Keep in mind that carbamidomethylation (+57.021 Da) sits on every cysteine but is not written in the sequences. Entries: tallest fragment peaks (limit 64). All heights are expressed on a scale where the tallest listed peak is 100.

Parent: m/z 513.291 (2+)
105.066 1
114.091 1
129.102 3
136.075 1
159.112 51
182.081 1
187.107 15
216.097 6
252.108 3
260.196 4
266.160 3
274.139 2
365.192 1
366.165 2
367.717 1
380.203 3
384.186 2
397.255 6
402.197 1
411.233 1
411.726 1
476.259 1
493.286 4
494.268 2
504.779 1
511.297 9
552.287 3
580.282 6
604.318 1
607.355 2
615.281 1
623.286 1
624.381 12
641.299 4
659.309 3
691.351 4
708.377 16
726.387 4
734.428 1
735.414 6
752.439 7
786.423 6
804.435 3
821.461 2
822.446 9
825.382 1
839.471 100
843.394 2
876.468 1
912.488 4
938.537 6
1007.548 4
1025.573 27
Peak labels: y2 +KL (260.196); y3 +H (397.255); y4 +N (511.297); y5 +I (624.381); y6 +Q (752.439); y7 +S (839.471); y8 +V (938.537); b2 +SV (187.107); b3 +S (274.139); b4 +Q (402.197); y1-18 (114.091); y4-18 (493.286); y4-17 (494.268); y5-17 (607.355); y6-17 (735.414); y7-18 (821.461); y7-17 (822.446); y7-18^2 (411.233); y7-17^2 (411.726); b4-18 (384.186); b8-18 (876.468); a2 (159.112); p-17^2 (504.779); p (1025.573); int(SQ) (216.097); int(NH) (252.108); int(HK) (266.160); int(INH) (365.192); int(NHK) (380.203)
Likeliest peptide: SVSQINHKL - 99%
Theoretical neutral mass: 1024.5665 Da
Bond coverage: 7 of 8
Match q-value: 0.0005
Source protein: Golgi-associated PDZ and coiled-coil motif-containing protein (GOPC, Q9HD26)
Position in protein: 86-94
Order taken from the database: K8-L9

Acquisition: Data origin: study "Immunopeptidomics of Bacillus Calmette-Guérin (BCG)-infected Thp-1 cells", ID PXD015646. No protease step here; the peptides were measured undigested. Instrument: Orbitrap Fusion Lumos.